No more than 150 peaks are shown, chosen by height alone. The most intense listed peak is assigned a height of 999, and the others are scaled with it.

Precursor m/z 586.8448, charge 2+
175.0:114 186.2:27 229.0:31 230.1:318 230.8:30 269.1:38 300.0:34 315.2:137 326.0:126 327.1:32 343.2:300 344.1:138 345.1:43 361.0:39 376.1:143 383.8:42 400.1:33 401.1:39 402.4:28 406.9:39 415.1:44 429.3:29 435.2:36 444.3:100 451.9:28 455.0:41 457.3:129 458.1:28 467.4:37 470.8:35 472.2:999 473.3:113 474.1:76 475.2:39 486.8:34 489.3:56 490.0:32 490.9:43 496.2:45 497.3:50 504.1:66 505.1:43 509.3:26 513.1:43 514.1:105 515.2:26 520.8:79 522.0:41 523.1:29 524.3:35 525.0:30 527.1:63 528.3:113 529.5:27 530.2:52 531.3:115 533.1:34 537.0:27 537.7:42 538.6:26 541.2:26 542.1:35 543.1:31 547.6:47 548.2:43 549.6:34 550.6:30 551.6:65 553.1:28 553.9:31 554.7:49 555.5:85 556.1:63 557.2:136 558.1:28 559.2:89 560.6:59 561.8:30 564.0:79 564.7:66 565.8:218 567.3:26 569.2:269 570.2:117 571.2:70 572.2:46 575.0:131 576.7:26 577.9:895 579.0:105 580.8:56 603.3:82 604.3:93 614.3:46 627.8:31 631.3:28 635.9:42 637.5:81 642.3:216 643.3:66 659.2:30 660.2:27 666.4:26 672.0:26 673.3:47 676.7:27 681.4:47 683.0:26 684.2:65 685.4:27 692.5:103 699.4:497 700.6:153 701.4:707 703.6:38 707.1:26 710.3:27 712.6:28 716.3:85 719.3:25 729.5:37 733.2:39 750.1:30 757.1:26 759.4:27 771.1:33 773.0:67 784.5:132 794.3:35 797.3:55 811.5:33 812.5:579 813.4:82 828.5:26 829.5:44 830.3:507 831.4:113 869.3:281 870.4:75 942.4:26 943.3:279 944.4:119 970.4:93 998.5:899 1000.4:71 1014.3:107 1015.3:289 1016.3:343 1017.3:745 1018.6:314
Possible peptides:
#1 [TMT6plex]-LELGGLGER 50%
#2 [TMT6plex]-IELGGLGER 50%
Measured neutral mass: 1171.675 Da
Matched peaks, taking the likeliest candidate:
175.0 y1
315.2 a1
343.2 b1
444.3 a2
472.2 b2
473.3 b2 13C
531.3 y5
567.3 b3-H2O
577.9 precursor-H2O²⁺
642.3 b4
643.3 b4 13C
681.4 b5-H2O
699.4 b5
701.4 y7
784.5 a6
812.5 b6
830.3 y8
831.4 y8 13C
869.3 b7
870.4 b7 13C
998.5 b8

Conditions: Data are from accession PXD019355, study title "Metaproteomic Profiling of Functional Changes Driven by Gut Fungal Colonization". Sample source (organism): Mus musculus. Sample conditions: material: jejunal tissue. Proteins were cut into peptides with trypsin. MS2 spectra: CID, acquired on Orbitrap Fusion Lumos. Fragment masses are of low resolution, good to about 0.5 m/z.